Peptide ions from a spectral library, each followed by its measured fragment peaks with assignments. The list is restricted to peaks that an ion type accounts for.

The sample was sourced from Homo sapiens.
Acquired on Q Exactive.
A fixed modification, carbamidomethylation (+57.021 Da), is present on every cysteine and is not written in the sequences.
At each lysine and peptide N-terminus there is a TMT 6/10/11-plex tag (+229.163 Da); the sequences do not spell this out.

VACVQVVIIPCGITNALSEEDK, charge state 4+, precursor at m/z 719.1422
101.071	21	imm(Q)
102.056	9	imm(E)
185.165	8	int. VI-CO
189.087	11	int. SE-CO
199.144	9	int. VV
213.160	12	int. VI
216.098	8	int. TN
217.082	16	int. SE
228.135	19	int. VQ
230.096	13	int. PC-CO
230.170	40	intact tag
246.157	14	y2++
258.091	29	int. PC
287.135	7	int. TNA
315.112	42	int. PCG
376.276	100	y1+
400.277	9	b2+
428.197	24	int. IPCG
491.305	41	y2+
560.307	56	b3+
620.346	40	y3+
659.374	24	b4+
749.388	17	y4+
787.435	61	b5+
836.421	46	y5+
886.503	36	b6+
949.506	12	y6+
985.571	18	b7+
1098.654	8	b8+
1235.631	9	y9+
Confidence: 0.99